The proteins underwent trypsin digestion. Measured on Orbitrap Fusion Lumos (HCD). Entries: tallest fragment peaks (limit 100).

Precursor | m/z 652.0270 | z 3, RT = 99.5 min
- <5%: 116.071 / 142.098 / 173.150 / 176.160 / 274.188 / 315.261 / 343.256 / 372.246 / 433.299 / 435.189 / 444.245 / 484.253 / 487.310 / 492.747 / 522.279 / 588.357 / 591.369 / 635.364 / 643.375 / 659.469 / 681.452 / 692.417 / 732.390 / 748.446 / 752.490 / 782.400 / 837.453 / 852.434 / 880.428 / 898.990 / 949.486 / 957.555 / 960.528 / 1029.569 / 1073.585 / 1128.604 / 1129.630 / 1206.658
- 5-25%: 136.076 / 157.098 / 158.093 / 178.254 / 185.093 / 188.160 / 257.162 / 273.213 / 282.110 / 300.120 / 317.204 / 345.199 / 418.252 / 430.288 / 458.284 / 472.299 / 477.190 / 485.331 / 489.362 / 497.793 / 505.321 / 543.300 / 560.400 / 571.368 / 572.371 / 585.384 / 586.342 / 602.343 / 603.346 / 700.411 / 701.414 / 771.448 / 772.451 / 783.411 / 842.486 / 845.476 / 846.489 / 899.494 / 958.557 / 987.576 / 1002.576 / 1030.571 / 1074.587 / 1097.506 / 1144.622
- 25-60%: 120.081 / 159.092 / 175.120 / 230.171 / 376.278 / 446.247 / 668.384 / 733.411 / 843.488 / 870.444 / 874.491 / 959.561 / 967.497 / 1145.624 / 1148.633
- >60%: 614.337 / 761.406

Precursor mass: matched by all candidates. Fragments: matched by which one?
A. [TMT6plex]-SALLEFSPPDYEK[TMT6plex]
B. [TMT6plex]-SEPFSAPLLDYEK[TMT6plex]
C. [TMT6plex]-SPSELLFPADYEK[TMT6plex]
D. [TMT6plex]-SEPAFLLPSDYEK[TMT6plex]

Option D: [TMT6plex]-SEPAFLLPSDYEK[TMT6plex].

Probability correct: 0.99
Identified fragments: {"imm F": 120.08, "imm Y": 136.08, "whole tag": 230.17, "PSD-H2O internal": 282.11, "PSD internal": 300.12, "b1": 317.20, "y1": 376.28, "a2": 418.25, "b2": 446.25, "y6 2+": 484.25, "y2-H2O": 487.31, "y2": 505.32, "b3": 543.30, "a4": 586.34, "b4": 614.34, "y3": 668.38, "a5": 733.41, "b5": 761.41, "y4": 783.41, "y5-H2O": 852.43, "y5": 870.44, "b6": 874.49, "y6-H2O": 949.49, "y6": 967.50, "b7": 987.58}